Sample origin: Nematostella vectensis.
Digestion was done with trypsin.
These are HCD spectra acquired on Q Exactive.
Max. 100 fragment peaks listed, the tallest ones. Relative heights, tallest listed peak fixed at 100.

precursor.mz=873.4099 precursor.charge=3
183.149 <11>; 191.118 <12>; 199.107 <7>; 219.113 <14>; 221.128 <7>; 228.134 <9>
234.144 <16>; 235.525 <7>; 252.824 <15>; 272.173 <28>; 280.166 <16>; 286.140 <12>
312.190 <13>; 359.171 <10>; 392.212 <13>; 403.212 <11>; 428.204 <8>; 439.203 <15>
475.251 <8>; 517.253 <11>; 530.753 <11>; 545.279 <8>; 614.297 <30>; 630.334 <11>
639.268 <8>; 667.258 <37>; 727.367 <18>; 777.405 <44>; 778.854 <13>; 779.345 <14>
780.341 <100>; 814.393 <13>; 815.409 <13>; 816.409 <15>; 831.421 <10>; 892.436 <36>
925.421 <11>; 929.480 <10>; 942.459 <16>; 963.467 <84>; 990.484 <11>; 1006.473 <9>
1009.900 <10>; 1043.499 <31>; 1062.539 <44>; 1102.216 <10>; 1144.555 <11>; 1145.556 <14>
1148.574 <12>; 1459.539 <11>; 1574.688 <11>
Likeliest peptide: (+43.01)-QHDGWLPISAMNYVADFLNMPR (probable)
Modified residues: carbamylation on the N-terminus
Theoretical neutral mass: 2617.2206 Da
Bonds covered: 12 of 21
Source protein: NADH dehydrogenase [ubiquinone] flavoprotein 2, mitochondrial (NEMVEDRAFT_v1g90754, A7RRK0)
Residues: 65-86
Organism: Nematostella vectensis
Assigned peaks: 272.17 y2+, 403.21 y3+, 517.25 y4+, 630.33 y5+, 777.41 y6+, 892.44 y7+, 963.47 y8+, 1062.54 y9+, 667.26 b5+, 780.34 b6+, 439.20 b7++, 990.48 b8+, 778.85 b13++, 530.75 b9-NH3++, 639.27 a5+, 228.13 internal-LN, 286.14 internal-VAD, 614.30 internal-PISAMN